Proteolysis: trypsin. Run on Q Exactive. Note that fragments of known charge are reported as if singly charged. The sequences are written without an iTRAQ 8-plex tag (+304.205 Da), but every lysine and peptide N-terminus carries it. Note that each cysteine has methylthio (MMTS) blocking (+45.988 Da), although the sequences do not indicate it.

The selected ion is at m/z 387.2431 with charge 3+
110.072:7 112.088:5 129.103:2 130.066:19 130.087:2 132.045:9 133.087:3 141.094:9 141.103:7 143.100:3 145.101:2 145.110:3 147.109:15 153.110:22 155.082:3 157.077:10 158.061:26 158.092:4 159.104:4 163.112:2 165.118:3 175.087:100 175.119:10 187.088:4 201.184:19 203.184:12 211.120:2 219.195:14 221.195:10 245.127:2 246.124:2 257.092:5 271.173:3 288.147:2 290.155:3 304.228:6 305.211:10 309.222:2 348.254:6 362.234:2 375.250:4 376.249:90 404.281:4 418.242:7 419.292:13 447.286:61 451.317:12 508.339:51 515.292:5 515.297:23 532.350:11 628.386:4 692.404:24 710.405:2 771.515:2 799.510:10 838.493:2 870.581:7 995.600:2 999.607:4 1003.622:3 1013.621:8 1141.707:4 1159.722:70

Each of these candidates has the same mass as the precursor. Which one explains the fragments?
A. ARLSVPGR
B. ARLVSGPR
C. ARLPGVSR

Candidate C. Count of matched b and y ions: 5 for A, 5 for B and 7 for C.

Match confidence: 99%
Peaks accounted for: b1 376.249; prec 1159.722; b2 532.350; whole tag 305.211; y1 175.119; b5 799.510; y4 418.242; a1 348.254; y5 515.292; imm R-17 112.088; y1-17 158.092; y6 628.386; a5 771.515; y2-17 245.127